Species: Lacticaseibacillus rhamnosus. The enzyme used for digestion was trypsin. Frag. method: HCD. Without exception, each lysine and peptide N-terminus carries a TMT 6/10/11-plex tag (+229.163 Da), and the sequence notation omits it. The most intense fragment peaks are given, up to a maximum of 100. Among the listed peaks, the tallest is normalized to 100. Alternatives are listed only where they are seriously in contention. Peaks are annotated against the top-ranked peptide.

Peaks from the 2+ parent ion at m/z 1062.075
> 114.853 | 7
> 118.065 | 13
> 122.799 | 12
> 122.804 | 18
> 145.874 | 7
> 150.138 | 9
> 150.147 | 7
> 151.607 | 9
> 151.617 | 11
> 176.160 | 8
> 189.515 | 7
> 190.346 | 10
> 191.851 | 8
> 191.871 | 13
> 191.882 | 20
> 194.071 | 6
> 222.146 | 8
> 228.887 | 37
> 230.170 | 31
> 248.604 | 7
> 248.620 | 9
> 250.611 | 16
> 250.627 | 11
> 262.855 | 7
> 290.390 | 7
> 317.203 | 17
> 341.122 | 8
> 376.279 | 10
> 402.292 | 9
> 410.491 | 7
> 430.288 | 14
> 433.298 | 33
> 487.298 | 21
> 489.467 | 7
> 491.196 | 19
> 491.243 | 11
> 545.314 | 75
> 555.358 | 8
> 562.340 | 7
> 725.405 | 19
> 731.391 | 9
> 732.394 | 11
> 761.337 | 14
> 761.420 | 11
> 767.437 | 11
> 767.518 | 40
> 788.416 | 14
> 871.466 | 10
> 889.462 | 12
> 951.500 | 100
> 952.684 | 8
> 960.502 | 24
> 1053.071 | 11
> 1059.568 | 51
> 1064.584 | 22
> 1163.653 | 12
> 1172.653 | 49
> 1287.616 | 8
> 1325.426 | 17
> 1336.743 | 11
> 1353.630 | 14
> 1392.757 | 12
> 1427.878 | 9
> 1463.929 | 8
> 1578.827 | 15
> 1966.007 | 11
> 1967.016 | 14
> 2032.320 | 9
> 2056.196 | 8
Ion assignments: 376.279 y1, 433.298 y2, 562.340 y3, 725.405 y4, 951.500 y6, 1064.584 y7, 1163.653 y8, 1392.757 y11, 1578.827 y12, 317.203 b1, 430.288 b2, 545.314 b3, 731.391 b4, 788.416 b5, 889.462 b6, 960.502 b7, 1059.568 b8, 1172.653 b9, 402.292 a2, 1053.071 prec-H2O^2, 230.170 whole tag
Best candidate: SLDWGTAVIPEYEGK (secure)
Modified residues: only the fixed ones | Backbone bonds with an ion: 13 of 14 | Measured neutral mass: 2122.135 Da